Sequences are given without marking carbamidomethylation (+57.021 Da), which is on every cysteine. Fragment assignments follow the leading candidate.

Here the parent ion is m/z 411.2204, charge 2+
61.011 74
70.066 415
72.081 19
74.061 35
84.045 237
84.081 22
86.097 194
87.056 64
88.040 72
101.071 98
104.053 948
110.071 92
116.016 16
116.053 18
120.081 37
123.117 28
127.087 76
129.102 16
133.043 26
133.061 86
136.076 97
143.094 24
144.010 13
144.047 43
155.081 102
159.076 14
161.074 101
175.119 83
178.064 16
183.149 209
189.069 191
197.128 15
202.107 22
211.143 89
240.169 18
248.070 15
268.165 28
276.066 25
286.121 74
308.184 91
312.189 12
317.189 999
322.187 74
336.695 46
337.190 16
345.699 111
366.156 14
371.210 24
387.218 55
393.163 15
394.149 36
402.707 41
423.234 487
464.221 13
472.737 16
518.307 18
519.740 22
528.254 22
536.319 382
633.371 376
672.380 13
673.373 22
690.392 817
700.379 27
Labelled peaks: 70.066 immonium P; 74.061 immonium T; 86.097 immonium L/I; 104.053 immonium M; 120.081 immonium F; 127.087 GP-CO internal; 155.081 GP internal; 161.074 a2; 175.119 y1; 183.149 PL-CO internal; 189.069 b2; 211.143 PL internal; 268.165 GPL internal; 286.121 b3; 308.184 y5-H2O(2+); 312.189 PLT internal; 317.189 y5(2+); 322.187 y2; 336.695 y6-H2O(2+); 337.190 y6-NH3(2+); 345.699 y6(2+); 402.707 prec-NH3(2+); 423.234 y3; 518.307 y4-H2O; 536.319 y4; 633.371 y5; 672.380 y6-H2O; 690.392 y6
Putative peptide: MGPLTFR
How sure: 99%
Not ruled out: n/a
Calculated mass: 820.4265 Da | Error: -0.4 ppm | Share of listed intensity explained: 81% | Bonds covered: 6 of 6

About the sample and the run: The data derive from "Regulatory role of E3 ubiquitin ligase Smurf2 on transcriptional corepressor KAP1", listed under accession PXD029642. The material is from Homo sapiens. Conditions of this sample: strain: HEK293T; material: cells; genotype: FLAG-KAP1 overexpression. Digestion: trypsin. Spectra were recorded on Q Exactive using HCD fragmentation.